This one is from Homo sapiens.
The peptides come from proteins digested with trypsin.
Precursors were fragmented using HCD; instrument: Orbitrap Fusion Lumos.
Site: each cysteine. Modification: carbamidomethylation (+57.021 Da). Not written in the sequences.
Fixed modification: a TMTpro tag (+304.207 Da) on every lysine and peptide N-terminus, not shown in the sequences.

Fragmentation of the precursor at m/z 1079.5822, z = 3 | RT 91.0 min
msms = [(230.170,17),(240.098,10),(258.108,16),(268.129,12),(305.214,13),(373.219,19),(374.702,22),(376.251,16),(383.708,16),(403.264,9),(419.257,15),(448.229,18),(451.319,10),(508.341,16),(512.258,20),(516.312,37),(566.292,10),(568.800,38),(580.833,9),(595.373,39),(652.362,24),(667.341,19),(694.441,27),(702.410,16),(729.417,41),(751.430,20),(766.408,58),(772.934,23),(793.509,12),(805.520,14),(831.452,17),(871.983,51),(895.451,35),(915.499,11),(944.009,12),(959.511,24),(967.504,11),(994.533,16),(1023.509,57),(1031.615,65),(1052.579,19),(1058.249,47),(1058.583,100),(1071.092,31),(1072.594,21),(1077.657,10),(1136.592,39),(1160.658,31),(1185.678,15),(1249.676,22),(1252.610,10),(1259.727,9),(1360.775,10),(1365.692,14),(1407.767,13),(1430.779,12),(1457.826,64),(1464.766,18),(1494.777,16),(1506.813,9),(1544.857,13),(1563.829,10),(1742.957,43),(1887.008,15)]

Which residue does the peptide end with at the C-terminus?
That is arginine (R).

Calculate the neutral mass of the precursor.
Using (m/z − 1.00728) × 3, the mass is 3235.725 Da.

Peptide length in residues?
24 amino acid residues.

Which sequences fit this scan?
NM(+15.99)TVEQLLTGSPTSPTVEPEKPTR (prob. 99%)

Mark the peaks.
373.219 (y3) | 805.520 (y4) | 403.264 (y4++) | 1031.615 (y6) | 516.312 (y6++) | 1160.658 (y7) | 580.833 (y7++) | 1259.727 (y8) | 1360.775 (y9) | 1457.826 (y10) | 729.417 (y10++) | 1544.857 (y11) | 772.934 (y11++) | 1742.957 (y13) | 871.983 (y13++) | 915.499 (y14++) | 1887.008 (y15) | 944.009 (y15++) | 994.533 (y16++) | 419.257 (b1) | 566.292 (b2) | 667.341 (b3) | 766.408 (b4) | 895.451 (b5) | 1023.509 (b6) | 1136.592 (b7) | 1249.676 (b8) | 1494.777 (b11) | 702.410 (b4-CH4SO) | 831.452 (b5-CH4SO) | 959.511 (b6-CH4SO) | 1072.594 (b7-CH4SO) | 1185.678 (b8-CH4SO) | 1430.779 (b11-CH4SO) | 1058.249 (p-CH4SO+++) | 240.098 (internal EQ-H2O) | 258.108 (internal EQ) | 305.214 (tag ion) | 1058.583 (p-CH4SO+++ isotope)